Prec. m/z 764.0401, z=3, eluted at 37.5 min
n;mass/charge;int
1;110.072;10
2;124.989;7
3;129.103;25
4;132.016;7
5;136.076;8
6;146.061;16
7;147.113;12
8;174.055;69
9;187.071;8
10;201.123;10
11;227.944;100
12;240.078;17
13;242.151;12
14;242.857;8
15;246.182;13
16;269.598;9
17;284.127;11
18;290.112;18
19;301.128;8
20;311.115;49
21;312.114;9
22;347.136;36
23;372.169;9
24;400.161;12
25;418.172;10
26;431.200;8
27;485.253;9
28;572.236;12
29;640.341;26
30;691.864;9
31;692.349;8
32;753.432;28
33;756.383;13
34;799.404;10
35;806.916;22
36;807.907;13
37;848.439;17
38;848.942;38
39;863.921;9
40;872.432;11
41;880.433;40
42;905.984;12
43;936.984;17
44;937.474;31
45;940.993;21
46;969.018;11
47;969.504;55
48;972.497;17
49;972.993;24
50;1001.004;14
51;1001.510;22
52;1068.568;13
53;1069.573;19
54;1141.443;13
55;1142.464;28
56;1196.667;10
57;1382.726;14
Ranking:
* AW[Dioxidation]GAIM[Oxidation]TEADKVSELHQEVK, probability 90%
Chemical formula: C98H156N26O35S | Theoretical neutral mass: 2289.0947 Da | Mass error: +1.6 ppm | Intensity explained: 46% | Measured neutral mass: 2289.098 Da | Residues whose order the peaks leave open: A1-W2, A9-D10, S13-E14, H16-E18
Identified fragments: 110.072 Imm-H, 129.103 y1-H2O, 147.113 y1, 242.151 internal-GAI, 246.182 y2, 290.112 b2, 347.136 b3, 400.161 b4-H2O, 418.172 b4, 485.253 y8++, 640.341 y5, 691.864 y12++, 753.432 y6, 756.383 y13++, 806.916 y14++, 848.439 y15-CH4SO++, 880.433 y15++, 936.984 y16++, 969.504 y8, 972.497 y17++, 972.993 y17++ iso1, 1001.004 y18++, 1001.510 y18++ iso1, 1068.568 y9, 1196.667 y10, 1382.726 y12

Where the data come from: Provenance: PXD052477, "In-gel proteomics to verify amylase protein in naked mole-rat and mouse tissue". The study covers Mus musculus and Heterocephalus glaber. Experimental condition: extract: in-gel tryptic digest. Cleavage enzyme: trypsin. Which instrument and fragmentation? Orbitrap Exploris 480 and HCD.